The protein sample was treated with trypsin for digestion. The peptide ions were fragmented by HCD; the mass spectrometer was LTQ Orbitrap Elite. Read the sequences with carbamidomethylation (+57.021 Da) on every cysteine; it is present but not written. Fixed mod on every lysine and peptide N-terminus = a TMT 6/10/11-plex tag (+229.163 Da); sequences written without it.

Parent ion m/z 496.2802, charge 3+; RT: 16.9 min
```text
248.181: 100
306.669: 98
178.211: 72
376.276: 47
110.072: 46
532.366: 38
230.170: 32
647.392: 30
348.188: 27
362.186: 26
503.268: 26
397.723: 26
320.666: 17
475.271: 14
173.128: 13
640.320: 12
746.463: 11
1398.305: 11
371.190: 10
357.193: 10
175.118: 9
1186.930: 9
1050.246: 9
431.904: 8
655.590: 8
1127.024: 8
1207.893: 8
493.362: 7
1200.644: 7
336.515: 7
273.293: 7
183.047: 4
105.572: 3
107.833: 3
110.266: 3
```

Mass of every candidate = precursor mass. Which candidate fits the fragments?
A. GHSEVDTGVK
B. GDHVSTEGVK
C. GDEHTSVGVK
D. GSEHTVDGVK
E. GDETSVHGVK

Answer: D

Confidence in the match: 0.99
Annotation: 110.072 = imm H; 230.170 = cleaved tag; 320.666 = b4 2+; 362.186 = b5-H2O 2+; 371.190 = b5 2+; 376.276 = y1; 475.271 = a3; 503.268 = b3; 532.366 = y3; 640.320 = b4; 647.392 = y4; 746.463 = y5; 1200.644 = y9